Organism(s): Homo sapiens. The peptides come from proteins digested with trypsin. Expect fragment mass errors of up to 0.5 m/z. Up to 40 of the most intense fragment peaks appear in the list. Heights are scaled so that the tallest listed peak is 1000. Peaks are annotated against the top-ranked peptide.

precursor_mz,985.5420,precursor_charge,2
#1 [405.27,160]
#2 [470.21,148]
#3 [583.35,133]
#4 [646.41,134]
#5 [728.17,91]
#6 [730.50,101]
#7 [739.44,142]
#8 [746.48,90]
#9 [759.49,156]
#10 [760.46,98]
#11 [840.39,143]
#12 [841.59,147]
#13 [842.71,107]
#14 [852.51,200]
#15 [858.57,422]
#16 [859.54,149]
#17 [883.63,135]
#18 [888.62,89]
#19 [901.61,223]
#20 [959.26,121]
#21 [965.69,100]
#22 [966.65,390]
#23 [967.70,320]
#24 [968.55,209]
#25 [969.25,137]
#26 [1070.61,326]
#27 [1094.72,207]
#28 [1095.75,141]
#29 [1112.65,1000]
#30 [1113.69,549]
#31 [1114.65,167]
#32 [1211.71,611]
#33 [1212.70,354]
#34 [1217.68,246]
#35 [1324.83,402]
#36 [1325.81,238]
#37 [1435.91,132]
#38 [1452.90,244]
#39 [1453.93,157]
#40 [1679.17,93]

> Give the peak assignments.
405.27	b3+
470.21	y4+
583.35	y5+
646.41	b5+
739.44	y7+
759.49	b6+
760.46	b6+ 13C
840.39	y15++ or b7-H2O+
841.59	b7-NH3+
858.57	b7+
859.54	b7+ 13C
1112.65	y10+
1113.69	y10+ 13C
1211.71	y11+
1212.70	y11+ 13C
1324.83	y12+
1325.81	y12+ 13C
1435.91	y13-NH3+
1452.90	y13+
1453.93	y13+ 13C
1679.17	y15+

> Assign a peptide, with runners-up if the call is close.
YQLLQLVEPFGVISNHL
Confidence in the match: confident, 99%
Lower-ranked matches: none

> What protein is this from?
Matrin-3 (MATR3, P43243), residues 413 to 429.

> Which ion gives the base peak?
For m/z 1112.65, the assignment is y10+: the last 10 residues (EPFGVISNHL), charge 1+.

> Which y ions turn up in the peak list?
y4, y5, y7, y10, y11, y12, y13 and y15.

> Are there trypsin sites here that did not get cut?
None present.